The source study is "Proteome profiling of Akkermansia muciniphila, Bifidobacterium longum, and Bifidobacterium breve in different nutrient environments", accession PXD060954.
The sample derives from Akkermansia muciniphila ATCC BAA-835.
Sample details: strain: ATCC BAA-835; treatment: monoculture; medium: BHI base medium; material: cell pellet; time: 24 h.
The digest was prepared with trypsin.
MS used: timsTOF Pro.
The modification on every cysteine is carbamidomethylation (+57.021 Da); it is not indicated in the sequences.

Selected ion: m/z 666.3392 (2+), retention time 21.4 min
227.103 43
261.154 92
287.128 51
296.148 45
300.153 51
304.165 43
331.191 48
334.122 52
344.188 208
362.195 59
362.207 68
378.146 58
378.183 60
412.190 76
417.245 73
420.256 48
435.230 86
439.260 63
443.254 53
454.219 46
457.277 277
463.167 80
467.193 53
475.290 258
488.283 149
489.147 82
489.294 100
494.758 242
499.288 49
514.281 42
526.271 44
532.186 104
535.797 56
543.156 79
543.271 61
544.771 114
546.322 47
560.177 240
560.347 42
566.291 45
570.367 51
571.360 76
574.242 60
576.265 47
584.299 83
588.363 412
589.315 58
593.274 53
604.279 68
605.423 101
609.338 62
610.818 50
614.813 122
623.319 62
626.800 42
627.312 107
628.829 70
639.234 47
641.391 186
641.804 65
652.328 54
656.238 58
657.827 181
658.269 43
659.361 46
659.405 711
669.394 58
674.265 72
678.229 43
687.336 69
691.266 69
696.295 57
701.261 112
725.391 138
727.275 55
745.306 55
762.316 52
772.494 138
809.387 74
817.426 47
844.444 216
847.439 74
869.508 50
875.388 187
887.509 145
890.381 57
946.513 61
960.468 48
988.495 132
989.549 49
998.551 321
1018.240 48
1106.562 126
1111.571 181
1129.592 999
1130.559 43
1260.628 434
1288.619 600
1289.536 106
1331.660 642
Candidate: AMMED(-18.01)IAILTGGK
Conf.: 0.55
Other possibilities: AMME(-18.01)DIAILTGGK (0.35)
The peaks do not settle the modification site.
Neutral mass: 1330.664 Da
Annotation (best match): 1129.592 (y11), 659.405 (y7), 1331.660 (parent), 1260.628 (y12), 588.363 (y6), 998.551 (y10), 457.277 (y5-H2O), 475.290 (y5), 560.177 (b5), 344.188 (y4-H2O), 641.391 (y7-H2O), 1111.571 (y11-H2O), 657.827 (parent-NH3++), 772.494 (y8), 532.186 (a5), 261.154 (y3), 489.147 (int. MMED(-18.01)), 463.167 (b4), 362.207 (y4), 334.122 (b3), 570.367 (y6-H2O), 869.508 (y9)